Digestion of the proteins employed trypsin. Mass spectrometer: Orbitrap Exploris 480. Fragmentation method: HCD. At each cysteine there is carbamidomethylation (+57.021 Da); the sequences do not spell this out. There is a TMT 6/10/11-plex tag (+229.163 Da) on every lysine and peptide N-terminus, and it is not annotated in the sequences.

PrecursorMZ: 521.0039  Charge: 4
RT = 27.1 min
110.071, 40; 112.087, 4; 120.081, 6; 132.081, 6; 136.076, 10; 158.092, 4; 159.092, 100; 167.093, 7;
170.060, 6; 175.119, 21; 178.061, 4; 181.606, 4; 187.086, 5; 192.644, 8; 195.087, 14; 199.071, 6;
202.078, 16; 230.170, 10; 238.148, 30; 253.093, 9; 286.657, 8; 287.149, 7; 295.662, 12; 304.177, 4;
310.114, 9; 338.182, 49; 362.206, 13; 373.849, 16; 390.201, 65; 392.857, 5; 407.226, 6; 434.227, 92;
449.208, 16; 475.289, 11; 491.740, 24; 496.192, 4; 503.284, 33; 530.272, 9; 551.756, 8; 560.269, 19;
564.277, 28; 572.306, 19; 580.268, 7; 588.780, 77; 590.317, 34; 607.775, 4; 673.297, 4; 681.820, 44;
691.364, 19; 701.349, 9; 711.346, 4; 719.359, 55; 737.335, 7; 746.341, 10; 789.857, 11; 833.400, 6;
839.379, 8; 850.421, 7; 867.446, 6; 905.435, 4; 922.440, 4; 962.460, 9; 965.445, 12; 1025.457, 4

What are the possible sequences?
{"CISEWGHDFRPEYR": "confident"}

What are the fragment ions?
175.119 -> y_1, 338.182 -> y_2, 564.277 -> y_4, 867.446 -> y_6, 434.227 -> y_6²⁺, 491.740 -> y_7²⁺, 560.269 -> y_8²⁺, 373.849 -> y_8³⁺, 588.780 -> y_9²⁺, 392.857 -> y_9³⁺, 681.820 -> y_10²⁺, 746.341 -> y_11²⁺, 789.857 -> y_12²⁺, 390.201 -> b_1, 503.284 -> b_2, 590.317 -> b_3, 719.359 -> b_4, 905.435 -> b_5, 962.460 -> b_6, 607.775 -> b_8²⁺, 158.092 -> y_1-NH3, 850.421 -> y_6-NH3, 965.445 -> y_7-NH3, 551.756 -> y_8-NH3²⁺, 580.268 -> y_9-NH3²⁺, 737.335 -> y_11-H2O²⁺, 572.306 -> b_3-H2O, 701.349 -> b_4-H2O, 362.206 -> a_1, 475.289 -> a_2, 691.364 -> a_4, 167.093 -> internal GH-CO, 195.087 -> internal GH, 253.093 -> internal HD, 304.177 -> internal FR, 310.114 -> internal GHD, 496.192 -> internal WGHD, 530.272 -> internal FRPE, 110.071 -> immonium H, 112.087 -> immonium R-NH3, 120.081 -> immonium F, 136.076 -> immonium Y, 159.092 -> immonium W, 230.170 -> cleaved tag

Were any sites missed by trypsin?
No missed sites.

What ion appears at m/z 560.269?
The peak at m/z 560.269 is the ion y_8²⁺, which here means the last 8 residues (HDFRPEYR), charge 2+.

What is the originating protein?
DNA helicase RecQ (recQ, A0A5R9PSX4, Chryseobacterium indologenes), residues 148 to 161; the same sequence is also encoded elsewhere (other genes: 2).